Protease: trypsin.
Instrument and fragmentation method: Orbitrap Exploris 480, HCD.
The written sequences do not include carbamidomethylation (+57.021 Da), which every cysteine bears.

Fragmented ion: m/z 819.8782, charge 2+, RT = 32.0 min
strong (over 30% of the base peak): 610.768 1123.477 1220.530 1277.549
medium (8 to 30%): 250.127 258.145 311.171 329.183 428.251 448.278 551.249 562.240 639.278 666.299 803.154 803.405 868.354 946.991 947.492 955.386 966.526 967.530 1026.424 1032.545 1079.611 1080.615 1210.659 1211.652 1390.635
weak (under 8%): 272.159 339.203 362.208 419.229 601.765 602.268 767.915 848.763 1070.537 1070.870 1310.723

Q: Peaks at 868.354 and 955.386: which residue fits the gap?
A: The gap is 87.032, which matches serine (S), residue mass 87.032.

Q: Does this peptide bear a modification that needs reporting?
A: None to report.

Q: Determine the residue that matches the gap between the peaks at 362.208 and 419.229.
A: The residue mass of glycine (G) is 57.021, which matches the gap of 57.021.

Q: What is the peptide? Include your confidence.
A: TFIGPPASAMDSMGEK
How sure: 99%

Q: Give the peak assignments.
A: 551.249: y5+; 868.354: y8+; 955.386: y9+; 1026.424: y10+; 1123.477: y11+; 562.240: y11++; 1220.530: y12+; 610.768: y12++; 1277.549: y13+; 639.278: y13++; 1390.635: y14+; 362.208: b3+; 419.229: b4+; 258.145: y2-H2O+; 601.765: y12-H2O++; 602.268: y12-H2O++ iso1

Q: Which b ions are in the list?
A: b3 and b4.

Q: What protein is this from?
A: Propionyl-CoA carboxylase, alpha subunit (pccA, Q1DDA2), residues 103 to 118.